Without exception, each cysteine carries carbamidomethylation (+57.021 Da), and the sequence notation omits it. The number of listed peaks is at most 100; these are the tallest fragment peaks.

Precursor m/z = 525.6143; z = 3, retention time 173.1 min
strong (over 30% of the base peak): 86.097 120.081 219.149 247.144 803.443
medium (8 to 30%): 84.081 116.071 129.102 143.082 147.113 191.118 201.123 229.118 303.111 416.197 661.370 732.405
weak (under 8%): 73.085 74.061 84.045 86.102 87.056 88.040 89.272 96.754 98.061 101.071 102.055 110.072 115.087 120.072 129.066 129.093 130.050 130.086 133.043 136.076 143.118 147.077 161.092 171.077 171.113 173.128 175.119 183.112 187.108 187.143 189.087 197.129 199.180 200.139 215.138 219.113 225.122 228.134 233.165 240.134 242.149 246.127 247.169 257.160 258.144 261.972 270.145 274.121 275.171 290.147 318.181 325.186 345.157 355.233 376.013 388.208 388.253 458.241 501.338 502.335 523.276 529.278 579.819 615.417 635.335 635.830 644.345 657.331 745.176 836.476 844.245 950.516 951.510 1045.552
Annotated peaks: 147.11 [y1+]; 74.06 [y1++]; 502.34 [y4+]; 615.42 [y5+]; 1045.55 [y9+]; 523.28 [y9++]; 579.82 [y10++]; 644.35 [y11++]; 189.09 [b2+]; 129.10 [y1-H2O+]; 130.09 [y1-NH3+]; 635.34 [y11-H2O++]; 635.83 [y11-NH3++]; 171.08 [b2-H2O+]; 270.15 [b3-H2O+]; 161.09 [a2+]; 84.05 [immonium E-H2O]; 84.08 [immonium K-NH3]; 86.10 [immonium L/I]; 87.06 [immonium N]; 88.04 [immonium D]; 102.06 [immonium E]
Putative peptide: STVEIDEDALNKLK (90%)
Chemical formula: C67H115N17O26; Precursor error: +0.7 ppm; Matched intensity: 20%; Bonds covered: 7 of 13
Apparently also in the isolation window: VFAACLLQK (2+), giving 247.14 [b2+]; 275.17 [y2+]; 318.18 [b3+]; 388.25 [y3+]; 501.34 [y4+]; 661.37 [y5+]; 732.41 [y6+]; 803.44 [y7+]; 950.52 [y8+]

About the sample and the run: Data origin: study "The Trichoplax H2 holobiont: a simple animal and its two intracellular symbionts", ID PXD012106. Source organism: Trichoplax sp. H2. Sample details: material: whole animals. The proteins were cleaved with trypsin. Mass spectrometer Q Exactive, fragmentation HCD.